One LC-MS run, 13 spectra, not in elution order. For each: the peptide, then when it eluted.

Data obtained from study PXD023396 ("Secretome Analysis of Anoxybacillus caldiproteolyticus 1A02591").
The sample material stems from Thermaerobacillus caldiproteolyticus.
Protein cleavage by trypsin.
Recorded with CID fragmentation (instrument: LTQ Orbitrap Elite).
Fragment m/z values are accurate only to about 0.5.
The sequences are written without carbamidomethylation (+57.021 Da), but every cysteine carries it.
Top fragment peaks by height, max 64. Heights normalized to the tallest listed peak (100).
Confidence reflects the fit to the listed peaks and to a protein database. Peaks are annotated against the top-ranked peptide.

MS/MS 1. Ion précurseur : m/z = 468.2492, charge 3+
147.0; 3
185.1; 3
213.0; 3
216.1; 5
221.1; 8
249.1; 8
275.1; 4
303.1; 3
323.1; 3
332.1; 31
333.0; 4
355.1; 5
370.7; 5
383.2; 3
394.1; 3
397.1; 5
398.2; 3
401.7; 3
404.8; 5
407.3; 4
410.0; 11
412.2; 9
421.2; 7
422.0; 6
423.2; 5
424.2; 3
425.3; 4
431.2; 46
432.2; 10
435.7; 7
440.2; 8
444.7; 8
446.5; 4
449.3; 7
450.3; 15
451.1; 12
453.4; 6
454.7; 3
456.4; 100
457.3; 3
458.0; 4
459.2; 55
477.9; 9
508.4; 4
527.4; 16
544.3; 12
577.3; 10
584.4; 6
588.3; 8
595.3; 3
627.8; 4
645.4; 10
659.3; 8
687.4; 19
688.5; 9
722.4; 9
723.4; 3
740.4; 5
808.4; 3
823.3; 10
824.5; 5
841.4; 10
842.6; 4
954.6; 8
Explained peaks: y1 (147.0), y2 (275.1), y6^2 (323.1), y3 (332.1), y7^2 (404.8), y4 (431.2), y4 isotope (432.2), b9-H2O^2 (477.9), b10-H2O^2 or y5-NH3 (527.4), y5 (544.3), b6-H2O (577.3), b6 (595.3), y6 (645.4), b7-H2O (740.4), y7 (808.4), b8-H2O (841.4), b8-H2O isotope (842.6)
Match: EGSHAIYTIVGQK [0.99]
tR = 52.8 min

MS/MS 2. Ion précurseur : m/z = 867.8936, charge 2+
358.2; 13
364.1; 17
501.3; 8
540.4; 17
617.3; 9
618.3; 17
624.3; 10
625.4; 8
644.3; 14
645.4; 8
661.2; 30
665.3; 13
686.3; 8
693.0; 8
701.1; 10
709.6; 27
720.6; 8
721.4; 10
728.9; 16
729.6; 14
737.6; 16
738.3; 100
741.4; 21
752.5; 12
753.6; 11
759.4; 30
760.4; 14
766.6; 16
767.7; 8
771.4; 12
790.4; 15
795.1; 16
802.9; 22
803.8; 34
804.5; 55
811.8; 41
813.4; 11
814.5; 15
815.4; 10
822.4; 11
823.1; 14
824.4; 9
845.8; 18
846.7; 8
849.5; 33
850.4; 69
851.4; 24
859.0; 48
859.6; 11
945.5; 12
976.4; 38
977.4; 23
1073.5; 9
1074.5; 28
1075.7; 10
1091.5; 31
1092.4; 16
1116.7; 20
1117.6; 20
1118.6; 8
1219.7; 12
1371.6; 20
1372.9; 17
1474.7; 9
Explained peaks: y3 (364.1), y4 (501.3), b6 (644.3), b6 isotope (645.4), y5 (661.2), b11^2 (686.3), y11^2 (709.6), y12^2 (738.3), b7-H2O (741.4), b7 (759.4), b7 isotope (760.4), y6 (790.4), y13^2 (811.8), p-H2O^2 (859.0), b8 (945.5), y7 (976.4), y7 isotope (977.4), b9 (1074.5), y8 (1091.5), y8 isotope (1092.4), b11 (1371.6), y12 (1474.7)
Match: IFGPTKDWECHCGK [0.99]
tR = 47.8 min

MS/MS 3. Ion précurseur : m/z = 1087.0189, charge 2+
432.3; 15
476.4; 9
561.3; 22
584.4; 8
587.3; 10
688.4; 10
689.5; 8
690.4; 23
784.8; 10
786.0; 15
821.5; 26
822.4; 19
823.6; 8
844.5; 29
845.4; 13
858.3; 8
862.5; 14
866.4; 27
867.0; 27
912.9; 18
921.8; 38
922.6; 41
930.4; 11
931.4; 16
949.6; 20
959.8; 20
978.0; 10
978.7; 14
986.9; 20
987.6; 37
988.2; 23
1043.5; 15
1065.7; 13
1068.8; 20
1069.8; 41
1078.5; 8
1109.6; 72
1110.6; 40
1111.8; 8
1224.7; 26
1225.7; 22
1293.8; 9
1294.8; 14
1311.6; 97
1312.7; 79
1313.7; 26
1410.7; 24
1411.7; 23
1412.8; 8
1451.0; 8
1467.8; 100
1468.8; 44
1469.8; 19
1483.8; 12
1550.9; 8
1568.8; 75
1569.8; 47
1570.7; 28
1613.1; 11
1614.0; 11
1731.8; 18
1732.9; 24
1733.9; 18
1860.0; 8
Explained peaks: y4 (432.3), y5 (561.3), b6-H2O (688.4), y6 (690.4), y7 (821.5), b8-H2O (844.5), b8 (862.5), b9 or y8 (949.6), y17-H2O^2 (978.0), y18^2 (1043.5), y9 (1109.6), y9 isotope (1110.6), b11 or y10 (1224.7), y11 (1311.6), y11 isotope (1312.7), y12 (1410.7), y12 isotope (1411.7), y13 (1467.8), y13 isotope (1468.8), b13 (1483.8), y14 (1568.8), y14 isotope (1569.8), y15 (1731.8), y15 isotope (1732.9), y16 (1860.0)
Match: SIIQYTGVSDCKMEEGSLR [0.99]
tR = 69.9 min

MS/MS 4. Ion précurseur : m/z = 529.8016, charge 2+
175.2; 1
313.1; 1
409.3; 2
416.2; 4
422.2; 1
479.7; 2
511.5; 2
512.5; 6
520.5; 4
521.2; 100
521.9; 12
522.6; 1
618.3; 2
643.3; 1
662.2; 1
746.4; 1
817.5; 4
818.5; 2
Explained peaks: b3 (313.1), y3 (416.2), p-H2O^2 (521.2), y5 (618.3), b6 (643.3), y7 (817.5), y7 isotope (818.5)
Match: QLAQSDKIR [0.99]
tR = 22.4 min

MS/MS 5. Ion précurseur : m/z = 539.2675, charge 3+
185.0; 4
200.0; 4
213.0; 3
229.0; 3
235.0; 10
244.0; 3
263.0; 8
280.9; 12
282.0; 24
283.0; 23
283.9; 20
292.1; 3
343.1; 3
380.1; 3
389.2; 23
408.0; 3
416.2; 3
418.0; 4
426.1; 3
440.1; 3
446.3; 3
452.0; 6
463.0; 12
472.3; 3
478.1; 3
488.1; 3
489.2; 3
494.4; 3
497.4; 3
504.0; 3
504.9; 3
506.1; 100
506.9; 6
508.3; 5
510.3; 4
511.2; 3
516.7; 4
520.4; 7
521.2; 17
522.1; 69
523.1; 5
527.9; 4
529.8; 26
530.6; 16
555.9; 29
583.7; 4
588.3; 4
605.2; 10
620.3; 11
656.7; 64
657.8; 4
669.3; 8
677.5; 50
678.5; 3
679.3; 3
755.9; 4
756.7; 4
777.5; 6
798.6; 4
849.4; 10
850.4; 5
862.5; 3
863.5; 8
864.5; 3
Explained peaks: a2 (235.0), b2 (263.0), y7^2 (389.2), y8^2 (463.0), b4-H2O (488.1), b4 or y9^2 (506.1), y4 (508.3), y10^2 (555.9), b5 (605.2), y11^2 (620.3), y12^2 (677.5), y7 (777.5)
Match: DFNEVSFPATPHVR [0.99]
tR = 76.2 min

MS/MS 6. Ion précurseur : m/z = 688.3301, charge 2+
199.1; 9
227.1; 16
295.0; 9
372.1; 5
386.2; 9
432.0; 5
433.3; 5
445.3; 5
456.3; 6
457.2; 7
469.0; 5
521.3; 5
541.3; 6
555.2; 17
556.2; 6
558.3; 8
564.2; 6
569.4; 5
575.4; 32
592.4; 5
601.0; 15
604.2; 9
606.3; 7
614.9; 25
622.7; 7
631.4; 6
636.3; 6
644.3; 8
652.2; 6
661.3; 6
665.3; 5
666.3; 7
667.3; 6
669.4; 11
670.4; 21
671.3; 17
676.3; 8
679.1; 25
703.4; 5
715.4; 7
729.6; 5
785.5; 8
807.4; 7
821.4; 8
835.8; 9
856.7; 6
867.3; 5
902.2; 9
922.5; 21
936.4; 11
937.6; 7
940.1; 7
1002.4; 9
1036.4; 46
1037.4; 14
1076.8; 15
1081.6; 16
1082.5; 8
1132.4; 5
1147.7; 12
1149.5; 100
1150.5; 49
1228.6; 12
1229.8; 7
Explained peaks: a2 (199.1), b2 (227.1), y2 (295.0), y4 (555.2), y4 isotope (556.2), b5 (569.4), y9^2 (575.4), b10^2 (614.9), b6-H2O (666.3), p-H2O^2 (679.1), y6 (807.4), b7 (821.4), y7 (922.5), y8 (1036.4), y8 isotope (1037.4), b9 (1081.6), b9 isotope (1082.5), y9-NH3 (1132.4), y9 (1149.5), y9 isotope (1150.5), b10 (1228.6), b10 isotope (1229.8)
Match: IIINDDHPYFE [0.99]
tR = 81.1 min

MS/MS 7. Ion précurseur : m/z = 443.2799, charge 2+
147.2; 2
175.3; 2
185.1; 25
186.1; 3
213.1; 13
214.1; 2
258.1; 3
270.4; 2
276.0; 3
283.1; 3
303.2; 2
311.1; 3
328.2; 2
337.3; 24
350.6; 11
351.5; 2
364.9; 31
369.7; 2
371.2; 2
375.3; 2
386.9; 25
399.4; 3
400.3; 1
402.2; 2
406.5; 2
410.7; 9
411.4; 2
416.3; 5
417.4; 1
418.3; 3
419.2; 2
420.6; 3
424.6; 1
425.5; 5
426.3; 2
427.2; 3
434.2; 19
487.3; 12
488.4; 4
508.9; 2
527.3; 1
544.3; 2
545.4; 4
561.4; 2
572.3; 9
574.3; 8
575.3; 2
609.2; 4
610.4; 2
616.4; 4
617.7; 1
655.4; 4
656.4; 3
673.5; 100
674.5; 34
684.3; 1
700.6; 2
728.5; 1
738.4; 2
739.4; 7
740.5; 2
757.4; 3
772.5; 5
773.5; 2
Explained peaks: a2 (185.1), b2 (213.1), y2 (303.2), y6^2 (337.3), y7^2 (386.9), y3 (416.3), y3 isotope (417.4), p-H2O^2 (434.2), y4 (487.3), y4 isotope (488.4), y5 (616.4), y6-H2O (655.4), y6 (673.5), y6 isotope (674.5), b7 (739.4), b7 isotope (740.5), y7 (772.5), y7 isotope (773.5)
Match: IVGEALRK [0.99]
tR = 26.6 min

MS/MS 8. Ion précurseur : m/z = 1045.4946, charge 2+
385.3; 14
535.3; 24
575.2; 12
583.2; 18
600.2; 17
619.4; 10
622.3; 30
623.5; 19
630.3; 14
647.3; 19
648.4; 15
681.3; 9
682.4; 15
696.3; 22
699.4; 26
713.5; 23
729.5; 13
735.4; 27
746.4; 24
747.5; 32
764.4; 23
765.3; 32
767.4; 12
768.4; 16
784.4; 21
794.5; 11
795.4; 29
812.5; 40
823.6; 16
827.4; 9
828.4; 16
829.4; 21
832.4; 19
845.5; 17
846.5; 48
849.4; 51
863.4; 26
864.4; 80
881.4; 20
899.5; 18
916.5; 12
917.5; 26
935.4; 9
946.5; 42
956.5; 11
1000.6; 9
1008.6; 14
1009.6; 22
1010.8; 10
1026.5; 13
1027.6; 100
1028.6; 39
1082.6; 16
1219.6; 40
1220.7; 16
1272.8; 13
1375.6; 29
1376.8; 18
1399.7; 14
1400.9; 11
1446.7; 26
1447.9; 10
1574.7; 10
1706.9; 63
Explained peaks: y16^2 (823.6), b17^2 (864.4), y8-H2O (917.5), y8 (935.4), b11 (1008.6), y9 (1082.6), y10 (1219.6), y10 isotope (1220.7), y12 (1375.6), b14 (1399.7), y13 (1446.7), y15 (1574.7)
Match: AMIEAGAAGVHFEDQLSSEK [0.99]
tR = 76.1 min

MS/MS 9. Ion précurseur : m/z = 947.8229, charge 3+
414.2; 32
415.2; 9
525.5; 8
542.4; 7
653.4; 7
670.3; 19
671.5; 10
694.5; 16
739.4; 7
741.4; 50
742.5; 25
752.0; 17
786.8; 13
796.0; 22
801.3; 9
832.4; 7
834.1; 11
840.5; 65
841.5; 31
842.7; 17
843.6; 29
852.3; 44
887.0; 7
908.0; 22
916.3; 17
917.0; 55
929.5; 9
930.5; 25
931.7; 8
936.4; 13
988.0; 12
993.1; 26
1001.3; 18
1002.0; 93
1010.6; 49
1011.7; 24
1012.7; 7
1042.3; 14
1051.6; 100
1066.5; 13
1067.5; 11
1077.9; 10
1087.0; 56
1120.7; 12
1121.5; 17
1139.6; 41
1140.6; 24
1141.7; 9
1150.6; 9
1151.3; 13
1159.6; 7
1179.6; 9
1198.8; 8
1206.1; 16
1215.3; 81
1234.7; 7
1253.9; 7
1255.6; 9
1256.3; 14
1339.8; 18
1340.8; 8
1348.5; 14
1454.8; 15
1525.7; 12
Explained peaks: y4 (414.2), y4 isotope (415.2), y5 (542.4), y6-NH3 (653.4), y6 (670.3), y6 isotope (671.5), b14^2 (694.5), b8 (739.4), y7 (741.4), y7 isotope (742.5), b15^2 (752.0), y16^2 (832.4), y8 (840.5), y8 isotope (841.5), b17^2 (852.3), b20^2 or y19^2 (1001.3), y10 (1010.6), y10 isotope (1011.7), b11 (1066.5), b22^2 (1087.0), y21^2 (1120.7), y11 (1139.6), y11 isotope (1140.6), b23^2 (1150.6), b12 (1179.6), y23^2 (1198.8), y12-H2O (1234.7), y25^2 (1255.6), y13 (1339.8), y13 isotope (1340.8), b27^2 (1348.5), y14 (1454.8), y15 (1525.7)
Match: SPFGGGVHTPELHADSLEGLVAQQPGLK [0.99]
tR = 83.5 min

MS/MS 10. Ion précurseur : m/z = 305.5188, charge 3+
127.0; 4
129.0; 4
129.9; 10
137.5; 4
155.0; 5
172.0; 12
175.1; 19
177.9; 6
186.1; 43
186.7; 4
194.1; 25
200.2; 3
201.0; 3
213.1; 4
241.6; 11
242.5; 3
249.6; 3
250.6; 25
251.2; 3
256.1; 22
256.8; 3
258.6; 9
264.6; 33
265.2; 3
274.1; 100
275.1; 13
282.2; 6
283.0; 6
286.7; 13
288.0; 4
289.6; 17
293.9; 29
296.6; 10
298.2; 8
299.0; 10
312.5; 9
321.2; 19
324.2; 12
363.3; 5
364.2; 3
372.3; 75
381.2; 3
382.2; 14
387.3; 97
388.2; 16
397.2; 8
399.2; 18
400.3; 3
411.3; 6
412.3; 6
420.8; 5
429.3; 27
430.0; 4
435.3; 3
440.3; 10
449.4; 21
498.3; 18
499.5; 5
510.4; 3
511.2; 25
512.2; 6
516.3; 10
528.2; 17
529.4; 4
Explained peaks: b2-NH3 (155.0), b2 (172.0), y1 (175.1), y3^2 (194.1), y4^2 (258.6), b5^2 (264.6), y2 (274.1), b3-H2O (282.2), b6^2 (321.2), y6^2 (372.3), y3 (387.3), y3 isotope (388.2), b4 (399.2), b4 isotope (400.3), y7^2 (429.3), y4 (516.3), b5 (528.2), b5 isotope (529.4)
Match: GNKVEIVR [0.99]
tR = 25.8 min

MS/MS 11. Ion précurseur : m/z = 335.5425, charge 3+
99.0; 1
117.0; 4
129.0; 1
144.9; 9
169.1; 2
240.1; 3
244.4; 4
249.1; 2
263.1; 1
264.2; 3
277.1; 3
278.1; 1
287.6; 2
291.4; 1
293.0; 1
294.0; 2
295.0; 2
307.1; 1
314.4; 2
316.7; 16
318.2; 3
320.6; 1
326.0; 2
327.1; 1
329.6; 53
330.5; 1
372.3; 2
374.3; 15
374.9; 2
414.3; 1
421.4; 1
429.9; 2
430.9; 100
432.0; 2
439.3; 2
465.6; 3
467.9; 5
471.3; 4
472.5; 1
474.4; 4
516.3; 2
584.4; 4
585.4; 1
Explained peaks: a2 (117.0), b2 (144.9), b3-H2O (240.1), y8^3 (316.7), p-H2O^3 (329.6), y6^2 (374.3), y7^2 (430.9), y4 (471.3), y8^2 (474.4), b5-H2O (516.3), y5 (584.4), y5 isotope (585.4)
Match: GSIYIVKPK [0.99]
tR = 43.0 min

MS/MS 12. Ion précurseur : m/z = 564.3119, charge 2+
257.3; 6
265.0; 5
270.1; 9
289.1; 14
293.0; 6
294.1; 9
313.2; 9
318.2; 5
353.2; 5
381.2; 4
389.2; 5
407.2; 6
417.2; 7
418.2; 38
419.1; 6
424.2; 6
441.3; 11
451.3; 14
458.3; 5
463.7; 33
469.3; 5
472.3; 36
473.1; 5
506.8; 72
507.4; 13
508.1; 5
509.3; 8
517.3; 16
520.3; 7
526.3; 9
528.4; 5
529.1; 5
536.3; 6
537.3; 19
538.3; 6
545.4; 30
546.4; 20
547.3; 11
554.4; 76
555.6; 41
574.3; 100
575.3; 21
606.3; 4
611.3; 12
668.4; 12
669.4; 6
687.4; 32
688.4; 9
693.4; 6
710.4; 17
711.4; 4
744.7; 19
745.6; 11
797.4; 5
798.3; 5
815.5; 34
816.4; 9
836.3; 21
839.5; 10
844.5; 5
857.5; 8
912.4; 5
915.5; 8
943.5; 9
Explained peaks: y2 (289.1), b3 (313.2), y3 (418.2), y3 isotope (419.1), b4-NH3 (424.2), b4 (441.3), y8^2 (472.3), y4 (517.3), a5 (526.3), b5-H2O (536.3), b5-NH3 (537.3), b5-NH3 isotope (538.3), b5 (554.4), y5 (574.3), y5 isotope (575.3), b6 (611.3), y6 (687.4), y6 isotope (688.4), b7-NH3 (693.4), b7 (710.4), b7 isotope (711.4), y7-H2O (797.4), y7-NH3 (798.3), y7 (815.5), y7 isotope (816.4), b8 (839.5), y8 (943.5)
Match: ALQQLGVENR [0.99]
tR = 44.7 min

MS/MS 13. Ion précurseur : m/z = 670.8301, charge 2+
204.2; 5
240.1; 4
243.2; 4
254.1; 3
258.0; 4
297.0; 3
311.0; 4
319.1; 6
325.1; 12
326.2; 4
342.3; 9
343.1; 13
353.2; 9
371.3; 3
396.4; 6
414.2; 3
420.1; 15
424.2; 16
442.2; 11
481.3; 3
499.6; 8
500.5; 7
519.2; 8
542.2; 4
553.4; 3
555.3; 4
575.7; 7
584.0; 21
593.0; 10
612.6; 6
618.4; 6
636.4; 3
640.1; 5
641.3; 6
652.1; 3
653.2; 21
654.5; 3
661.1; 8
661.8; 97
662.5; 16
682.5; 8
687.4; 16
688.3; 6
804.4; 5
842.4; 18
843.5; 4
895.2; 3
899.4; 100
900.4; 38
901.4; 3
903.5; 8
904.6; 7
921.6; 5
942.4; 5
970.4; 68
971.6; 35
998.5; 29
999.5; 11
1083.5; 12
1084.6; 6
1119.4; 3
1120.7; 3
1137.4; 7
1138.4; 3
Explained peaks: y2 (204.2), b3-H2O (240.1), b3 (258.0), y3 (319.1), a4 (343.1), b4-H2O (353.2), b4 (371.3), a5 (414.2), y4 (420.1), b5-H2O (424.2), b5 (442.2), b6-H2O (481.3), y5 (519.2), y11-H2O^2 (584.0), y11^2 (593.0), b7-H2O (641.3), p-H2O^2 (661.8), y6 (682.5), b8-H2O (804.4), y7 (842.4), y7 isotope (843.5), y8 (899.4), y8 isotope (900.4), b9-H2O (903.5), b9 (921.6), y9 (970.4), y9 isotope (971.6), y10 (1083.5), y10 isotope (1084.6), b11-H2O (1119.4), b11 (1137.4), b11 isotope (1138.4)
Match: VGTIAGCYVTDGK [0.99]
tR = 51.9 min